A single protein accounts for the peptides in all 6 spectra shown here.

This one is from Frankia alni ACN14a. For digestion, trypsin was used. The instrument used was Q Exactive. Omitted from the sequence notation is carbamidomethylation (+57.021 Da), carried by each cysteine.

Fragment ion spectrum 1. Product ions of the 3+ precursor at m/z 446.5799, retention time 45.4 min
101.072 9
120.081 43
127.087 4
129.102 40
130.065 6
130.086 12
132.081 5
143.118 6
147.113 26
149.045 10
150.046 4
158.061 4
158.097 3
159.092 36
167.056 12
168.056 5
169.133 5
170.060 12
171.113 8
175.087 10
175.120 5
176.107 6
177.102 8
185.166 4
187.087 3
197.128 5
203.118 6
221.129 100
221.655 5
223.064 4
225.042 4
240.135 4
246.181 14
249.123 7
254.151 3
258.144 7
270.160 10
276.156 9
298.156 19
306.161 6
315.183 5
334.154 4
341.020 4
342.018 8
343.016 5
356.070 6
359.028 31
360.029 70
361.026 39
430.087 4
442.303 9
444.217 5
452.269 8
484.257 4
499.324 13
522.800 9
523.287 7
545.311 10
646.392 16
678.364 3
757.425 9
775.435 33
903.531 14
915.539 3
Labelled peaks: 147.113 -> y1 +K; 246.181 -> y2 +V; 442.303 -> y4 +PV; 221.655 -> y4^2+; 499.324 -> y5 +G; 646.392 -> y6 +F; 775.435 -> y7 +E; 903.531 -> y8 +K; 452.269 -> y8^2+; 545.311 -> y9^2+ +W; 249.123 -> b2 +TF; 129.102 -> y1-18; 130.086 -> y1-17; 315.183 -> y6-17^2+; 757.425 -> y7-18; 221.129 -> a2; 169.133 -> PV-28 internal; 197.128 -> PV internal; 240.135 -> KE-18 internal; 254.151 -> GPV internal; 258.144 -> KE internal; 306.161 -> FW-28 internal; 334.154 -> FW internal; 120.081 -> immonium F; 159.092 -> immonium W
Proposed sequence: TFWKEFGPVVK
Est. probability: 0.99

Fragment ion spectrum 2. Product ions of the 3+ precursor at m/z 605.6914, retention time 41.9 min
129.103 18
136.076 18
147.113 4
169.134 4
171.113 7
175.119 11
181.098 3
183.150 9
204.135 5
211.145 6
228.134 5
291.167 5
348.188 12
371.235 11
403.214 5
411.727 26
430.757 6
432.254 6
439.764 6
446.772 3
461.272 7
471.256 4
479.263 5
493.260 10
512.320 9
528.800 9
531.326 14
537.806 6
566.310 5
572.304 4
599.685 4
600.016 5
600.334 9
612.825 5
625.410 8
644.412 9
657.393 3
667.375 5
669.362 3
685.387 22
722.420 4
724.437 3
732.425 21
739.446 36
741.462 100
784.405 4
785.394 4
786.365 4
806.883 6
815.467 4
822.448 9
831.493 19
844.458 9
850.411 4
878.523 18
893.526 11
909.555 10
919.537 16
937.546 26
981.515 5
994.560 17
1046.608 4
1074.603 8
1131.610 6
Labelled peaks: 175.119 -> y1 +R; 432.254 -> y4 +SGL; 531.326 -> y5 +V; 644.412 -> y6 +L; 741.462 -> y7 +P; 371.235 -> y7^2+; 878.523 -> y8 +H; 439.764 -> y8^2+; 512.320 -> b4; 739.446 -> b6 +LN; 937.546 -> b8 +PT; 1074.603 -> b9 +H; 537.806 -> b9^2+; 724.437 -> y7-17; 430.757 -> y8-18^2+; 722.420 -> b6-17; 919.537 -> b8-18; 528.800 -> b9-18^2+; 909.555 -> a8; 1046.608 -> a9; 599.685 -> parent-18^3+; 600.016 -> parent-17^3+; 171.113 -> GL internal; 183.150 -> PL-28 internal; 211.145 -> PL internal; 228.134 -> LN internal
Proposed sequence: RILELNPTHPLVSGLR
Est. probability: 0.99
Probable co-eluting peptide: KGDAVTIHYVGTLLGSGK/3 at m/z 606.00, with 147.113 -> y1; 204.135 -> y2; 291.167 -> y3; 348.188 -> y4; 461.272 -> y5; 471.256 -> b5; 572.304 -> b6; 685.387 -> b7; 732.425 -> y8; 822.448 -> b8; 831.493 -> y9; 994.560 -> y10; 1131.610 -> y11

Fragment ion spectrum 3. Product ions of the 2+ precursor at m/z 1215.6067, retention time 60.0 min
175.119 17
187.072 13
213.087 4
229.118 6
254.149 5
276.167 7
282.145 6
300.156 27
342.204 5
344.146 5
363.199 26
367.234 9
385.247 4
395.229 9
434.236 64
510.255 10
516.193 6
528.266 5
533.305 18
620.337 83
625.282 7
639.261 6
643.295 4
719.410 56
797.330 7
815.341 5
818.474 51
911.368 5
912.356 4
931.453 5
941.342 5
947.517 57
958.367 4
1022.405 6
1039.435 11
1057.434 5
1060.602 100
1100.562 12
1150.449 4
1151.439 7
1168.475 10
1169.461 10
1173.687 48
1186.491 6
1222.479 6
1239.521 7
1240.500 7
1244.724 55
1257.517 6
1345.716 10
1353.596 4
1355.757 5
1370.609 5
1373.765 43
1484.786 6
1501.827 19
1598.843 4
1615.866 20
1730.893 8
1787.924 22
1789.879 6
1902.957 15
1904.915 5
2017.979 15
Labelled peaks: 175.119 -> y1 +R; 276.167 -> y2 +T; 363.199 -> y3 +S; 434.236 -> y4 +A; 533.305 -> y5 +V; 620.337 -> y6 +S; 719.410 -> y7 +V; 818.474 -> y8 +V; 947.517 -> y9 +E; 1060.602 -> y10 +L; 1173.687 -> y11 +I; 1244.724 -> y12 +A; 1373.765 -> y13 +E; 1501.827 -> y14 +Q; 1615.866 -> y15 +N; 1730.893 -> y16 +D; 1787.924 -> y17 +G; 1902.957 -> y18 +D; 2017.979 -> y19 +D; 187.072 -> b2 +EG; 300.156 -> b3 +L; 528.266 -> b5 +LD; 643.295 -> b6 +D; 815.341 -> b8 +GD; 1186.491 -> b11 +NQE; 1257.517 -> b12 +A; 1370.609 -> b13 +I; 1355.757 -> y13-18; 1484.786 -> y14-17; 1598.843 -> y15-17; 282.145 -> b3-18; 395.229 -> b4-18; 510.255 -> b5-18; 625.282 -> b6-18; 797.330 -> b8-18; 911.368 -> b9-18; 912.356 -> b9-17; 1039.435 -> b10-18; 1168.475 -> b11-18; 1169.461 -> b11-17; 1239.521 -> b12-18; 1240.500 -> b12-17; 229.118 -> LD internal; 342.204 -> LLD internal; 344.146 -> LDD internal; 385.247 -> VVSV internal
Proposed sequence: EGLLDDGDNQEAILEVVSVASTR
Est. probability: 0.99

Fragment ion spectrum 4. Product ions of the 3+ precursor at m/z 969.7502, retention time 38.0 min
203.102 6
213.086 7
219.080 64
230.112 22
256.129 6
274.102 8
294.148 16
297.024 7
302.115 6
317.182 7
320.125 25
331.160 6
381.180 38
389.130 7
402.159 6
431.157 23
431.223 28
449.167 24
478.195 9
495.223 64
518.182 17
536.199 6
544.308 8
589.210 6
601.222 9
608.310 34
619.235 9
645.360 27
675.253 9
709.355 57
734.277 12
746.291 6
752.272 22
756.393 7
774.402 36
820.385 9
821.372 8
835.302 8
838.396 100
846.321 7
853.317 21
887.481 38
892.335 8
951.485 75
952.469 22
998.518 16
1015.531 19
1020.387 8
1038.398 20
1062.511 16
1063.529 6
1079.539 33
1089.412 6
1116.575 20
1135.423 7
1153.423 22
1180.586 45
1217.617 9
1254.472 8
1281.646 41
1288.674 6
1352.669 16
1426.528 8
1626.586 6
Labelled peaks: 294.148 -> y2 +M(+15.99)K; 381.180 -> y3 +S; 495.223 -> y4 +N; 608.310 -> y5 +L; 709.355 -> y6 +T; 838.396 -> y7 +E; 951.485 -> y8 +I; 1079.539 -> y9 +Q; 1180.586 -> y10 +T; 1281.646 -> y11 +T; 1352.669 -> y12 +A; 219.080 -> b2 +M(+15.99)A; 320.125 -> b3 +T; 449.167 -> b4 +E; 536.199 -> b5 +S; 752.272 -> b7 +TD; 853.317 -> b8 +T; 1038.398 -> b11 +GGA; 1153.423 -> b12 +D; 1254.472 -> b13 +T; 1426.528 -> b15 +GD; 1626.586 -> b17 +EA; 317.182 -> y3-64; 431.223 -> y4-64; 478.195 -> y4-17; 544.308 -> y5-64; 774.402 -> y7-64; 820.385 -> y7-18; 821.372 -> y7-17; 887.481 -> y8-64; 1062.511 -> y9-17; 1288.674 -> y12-64; 256.129 -> b3-64; 302.115 -> b3-18; 431.157 -> b4-18; 518.182 -> b5-18; 619.235 -> b6-18; 734.277 -> b7-18; 835.302 -> b8-18; 892.335 -> b9-18; 1020.387 -> b11-18; 1135.423 -> b12-18; 203.102 -> TT internal; 230.112 -> TQ internal; 274.102 -> DTG internal; 331.160 -> TTQ internal; 389.130 -> DTGD internal
Proposed sequence: M(+15.99)ATESTDTGGADTGDEATTQIETLNSM(+15.99)K
Est. probability: 0.99

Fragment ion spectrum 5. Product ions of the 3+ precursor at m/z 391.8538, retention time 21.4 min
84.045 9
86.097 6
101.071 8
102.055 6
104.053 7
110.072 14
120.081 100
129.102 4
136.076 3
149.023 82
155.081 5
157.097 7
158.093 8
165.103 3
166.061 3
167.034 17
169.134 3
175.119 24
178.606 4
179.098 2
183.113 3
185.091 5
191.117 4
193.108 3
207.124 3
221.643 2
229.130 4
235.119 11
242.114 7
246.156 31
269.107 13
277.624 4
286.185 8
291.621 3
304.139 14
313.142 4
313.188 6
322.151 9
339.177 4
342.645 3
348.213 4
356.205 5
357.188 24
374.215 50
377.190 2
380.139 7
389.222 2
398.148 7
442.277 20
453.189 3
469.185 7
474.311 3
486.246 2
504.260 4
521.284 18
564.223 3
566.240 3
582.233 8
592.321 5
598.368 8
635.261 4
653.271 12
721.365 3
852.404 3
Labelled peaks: 175.119 -> y1 +R; 246.156 -> y2 +A; 374.215 -> y3 +Q; 521.284 -> y4 +F; 592.321 -> y5 +A; 721.365 -> y6 +E; 852.404 -> y7 +M; 185.091 -> b2 +SP; 322.151 -> b3 +H; 453.189 -> b4 +M; 582.233 -> b5 +E; 291.621 -> b5^2+; 653.271 -> b6 +A; 158.093 -> y1-17; 229.130 -> y2-17; 356.205 -> y3-18; 357.188 -> y3-17; 179.098 -> y3-17^2+; 504.260 -> y4-17; 304.139 -> b3-18; 564.223 -> b5-18; 635.261 -> b6-18; 157.097 -> a2; 207.124 -> PH-28 internal; 235.119 -> PH internal; 269.107 -> HM internal; 380.139 -> HME-18 internal; 398.148 -> HME internal; 469.185 -> HMEA internal; 566.240 -> PHMEA internal; 84.045 -> immonium E-18; 101.071 -> immonium Q; 102.055 -> immonium E; 104.053 -> immonium M; 110.072 -> immonium H; 120.081 -> immonium F
Proposed sequence: SPHMEAFQAR
Est. probability: 0.99

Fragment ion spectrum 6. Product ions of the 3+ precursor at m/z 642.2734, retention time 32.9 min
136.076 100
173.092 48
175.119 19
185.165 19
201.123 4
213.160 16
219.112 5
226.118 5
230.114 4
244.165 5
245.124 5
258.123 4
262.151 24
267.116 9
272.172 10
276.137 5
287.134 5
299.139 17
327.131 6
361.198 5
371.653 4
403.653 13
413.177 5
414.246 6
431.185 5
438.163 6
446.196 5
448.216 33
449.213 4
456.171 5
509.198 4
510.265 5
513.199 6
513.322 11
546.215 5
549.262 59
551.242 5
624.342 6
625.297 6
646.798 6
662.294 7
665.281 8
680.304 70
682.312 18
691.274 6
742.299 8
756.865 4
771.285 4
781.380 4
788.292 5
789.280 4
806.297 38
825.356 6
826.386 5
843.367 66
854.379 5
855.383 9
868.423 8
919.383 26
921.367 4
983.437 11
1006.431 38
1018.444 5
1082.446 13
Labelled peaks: 175.119 -> y1 +R; 262.151 -> y2 +S; 448.216 -> y4 +GE; 549.262 -> y5 +T; 680.304 -> y6 +M; 843.367 -> y7 +Y; 1006.431 -> y8 +Y; 276.137 -> b2 +M(+15.99)K; 691.274 -> b6; 806.297 -> b7 +D; 403.653 -> b7^2+; 919.383 -> b8 +I; 1082.446 -> b9 +Y; 245.124 -> y2-17; 431.185 -> y4-17; 662.294 -> y6-18; 413.177 -> y7-18^2+; 742.299 -> b7-64; 788.292 -> b7-18; 855.383 -> b8-64; 1018.444 -> b9-64; 299.139 -> YY-28 internal; 327.131 -> YY internal; 136.076 -> immonium Y
Proposed sequence: M(+15.99)KDGQDDIYYMTGESR
Est. probability: 0.99

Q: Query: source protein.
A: Chaperone protein HtpG (htpG, Q0RIP0).

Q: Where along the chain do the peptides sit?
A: MATESTDTGGADTGDEATTQIETLNSMK (220-247), TFWKEFGPVVK (389-399), EGLLDDGDNQEAILEVVSVASTR (400-422), MKDGQDDIYYMTGESR (437-452), SPHMEAFQAR (458-467), RILELNPTHPLVSGLR (582-597).

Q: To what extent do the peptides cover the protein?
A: 104 of the 647 residues, or 16%.